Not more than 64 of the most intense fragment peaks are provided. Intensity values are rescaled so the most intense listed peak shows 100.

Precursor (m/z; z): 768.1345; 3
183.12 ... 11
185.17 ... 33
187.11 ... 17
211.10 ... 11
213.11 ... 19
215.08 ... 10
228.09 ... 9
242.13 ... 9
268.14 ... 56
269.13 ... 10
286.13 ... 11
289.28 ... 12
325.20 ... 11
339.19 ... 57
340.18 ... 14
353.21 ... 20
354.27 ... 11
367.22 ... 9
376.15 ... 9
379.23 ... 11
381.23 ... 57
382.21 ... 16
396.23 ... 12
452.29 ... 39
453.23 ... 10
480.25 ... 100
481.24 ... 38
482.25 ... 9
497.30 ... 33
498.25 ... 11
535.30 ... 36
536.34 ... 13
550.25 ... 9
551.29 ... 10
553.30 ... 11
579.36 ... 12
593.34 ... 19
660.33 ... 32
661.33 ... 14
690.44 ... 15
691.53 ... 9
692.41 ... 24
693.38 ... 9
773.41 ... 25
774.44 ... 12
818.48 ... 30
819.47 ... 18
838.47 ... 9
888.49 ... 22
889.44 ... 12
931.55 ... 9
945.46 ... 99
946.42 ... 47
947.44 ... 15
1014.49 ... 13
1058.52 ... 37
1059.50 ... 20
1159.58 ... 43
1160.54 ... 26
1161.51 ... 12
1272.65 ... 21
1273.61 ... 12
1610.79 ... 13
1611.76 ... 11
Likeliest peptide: VLPGLLVPLQITLGDIYTQLK(+8)
Confidence in the match: 0.99
Modified residues: a heavy SILAC label on K21
Elemental formula: C103[13C]6H184N22[15N]2O29
Matched intensity: 66%
Bond coverage: 15 of 20
Source protein: Putative RNA polymerase II subunit B1 CTD phosphatase RPAP2 (RPAP2, Q8IXW5)
Location: 513-533
Order taken from the database: V1-L2, P3-G4, P8-Q10, L20-K21
Fragment matches: 185.17 is a2, 213.11 is b2, 268.14 is y2, 339.19 is a4, 367.22 is b4, 379.23 is y3-17, 396.23 is y3, 452.29 is a5 or b9^2, 480.25 is b5, 481.24 is b5 13C, 497.30 is y4, 498.25 is y4 13C, 593.34 is b6, 660.33 is y5, 661.33 is y5 13C, 692.41 is b7, 693.38 is b7 13C, 773.41 is y6, 774.44 is y6 13C, 888.49 is y7, 889.44 is y7 13C, 945.46 is y8, 946.42 is y8 13C, 1058.52 is y9, 1059.50 is y9 13C, 1159.58 is y10, 1160.54 is y10 13C, 1272.65 is y11, 1273.61 is y11 13C, 1610.79 is y14, 1611.76 is y14 13C

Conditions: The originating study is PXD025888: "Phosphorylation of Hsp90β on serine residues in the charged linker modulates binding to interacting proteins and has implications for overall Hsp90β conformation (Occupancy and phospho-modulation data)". The origin of the sample is Homo sapiens. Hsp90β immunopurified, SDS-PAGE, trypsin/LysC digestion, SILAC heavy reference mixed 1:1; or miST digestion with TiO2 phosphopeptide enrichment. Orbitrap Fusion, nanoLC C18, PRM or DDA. Instrument: Orbitrap Fusion. MS2 resolution: low (0.5 m/z tolerance).